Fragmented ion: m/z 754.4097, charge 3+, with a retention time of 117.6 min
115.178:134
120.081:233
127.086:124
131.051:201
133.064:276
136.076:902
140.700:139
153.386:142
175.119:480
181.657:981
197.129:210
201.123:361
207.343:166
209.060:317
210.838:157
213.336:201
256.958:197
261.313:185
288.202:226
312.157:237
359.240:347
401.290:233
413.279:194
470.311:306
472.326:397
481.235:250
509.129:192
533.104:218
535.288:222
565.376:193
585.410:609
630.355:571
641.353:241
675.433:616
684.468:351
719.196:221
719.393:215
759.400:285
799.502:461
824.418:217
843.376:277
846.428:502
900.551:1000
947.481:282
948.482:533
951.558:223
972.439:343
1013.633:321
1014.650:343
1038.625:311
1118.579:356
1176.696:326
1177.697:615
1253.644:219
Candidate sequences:
* LSSNNAQQELYLTDVIAILR | very strong, 99%
Mods: none; Chemical formula: C99H165N27O33; Calculated monoisotopic mass: 2260.2063 Da; Precursor mass error: +0.4 ppm; Cleavages seen: 12 of 19; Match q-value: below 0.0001; From protein: Bifunctional protein GlmU (glmU, P9WMN3); Taxon: Mycobacterium tuberculosis; Neutral mass: 2260.207 Da; Residues whose order the peaks leave open: L1-S2, S3-E9
Fragment ions: 136.076 (Imm-Y) | 175.119 (y1) | 201.123 (b2) | 288.202 (y2) | 401.290 (y3) | 472.326 (y4) | 585.410 (y5) | 684.468 (y6) | 799.502 (y7) | 900.551 (y8) | 972.439 (b9) | 1013.633 (y9) | 1176.696 (y10)
Likely co-fragmented peptide: ASGEMLEAAVIAGLTSEGVDALR (3+), giving 359.240 (y3) | 630.355 (y6) | 759.400 (y7) | 846.428 (y8) | 947.481 (y9)

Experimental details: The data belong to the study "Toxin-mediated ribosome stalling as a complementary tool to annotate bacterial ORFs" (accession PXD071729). Source organism: Mycobacterium tuberculosis H37Rv. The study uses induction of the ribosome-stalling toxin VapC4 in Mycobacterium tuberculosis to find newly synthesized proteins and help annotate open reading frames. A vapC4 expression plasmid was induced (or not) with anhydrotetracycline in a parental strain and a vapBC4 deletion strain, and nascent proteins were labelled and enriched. The proteins had been digested by trypsin. Instrument of acquisition: Orbitrap Eclipse.